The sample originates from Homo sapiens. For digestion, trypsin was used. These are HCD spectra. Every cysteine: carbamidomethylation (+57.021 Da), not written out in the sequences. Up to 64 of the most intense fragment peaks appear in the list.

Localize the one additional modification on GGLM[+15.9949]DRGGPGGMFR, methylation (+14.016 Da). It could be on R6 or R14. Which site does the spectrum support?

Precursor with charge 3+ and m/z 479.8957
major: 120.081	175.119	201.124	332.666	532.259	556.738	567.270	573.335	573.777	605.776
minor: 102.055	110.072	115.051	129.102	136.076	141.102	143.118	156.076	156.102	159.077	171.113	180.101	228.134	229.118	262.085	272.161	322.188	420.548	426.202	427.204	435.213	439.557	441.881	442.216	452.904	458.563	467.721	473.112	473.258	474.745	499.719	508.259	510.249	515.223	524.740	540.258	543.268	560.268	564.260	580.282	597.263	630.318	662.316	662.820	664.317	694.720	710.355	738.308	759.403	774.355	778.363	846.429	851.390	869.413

Answer: R6 (GGLM[+15.9949]DR[+14.0157]GGPGGMFR). There is a fit between y1 at 175.119, y6++ at 332.666 and y5 at 567.270 and R6, and none between y1 at 175.119, y6++ at 332.666 and y5 at 567.270 and R14.

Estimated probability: 0.99
Annotated peaks: 115.051 is b2, 120.081 is immonium F, 143.118 is internal GL-CO, 171.113 is internal GL, 175.119 is y1, 228.134 is b3, 322.188 is y2, 332.666 is y6++, 426.202 is b5-CH4SO, 427.204 is b9-H2O++, 441.881 is y12+++, 458.563 is precursor-CH4SO+++, 474.745 is y9++, 510.249 is y4, 532.259 is y10++, 567.270 is y5, 573.777 is y11-CH4SO++, 597.263 is y11-NH3++, 605.776 is y11++, 630.318 is y12-CH4SO++, 662.316 is y12++, 662.820 is y12++ isotope, 664.317 is y6, 710.355 is b8-CH4SO, 774.355 is b8, 778.363 is y8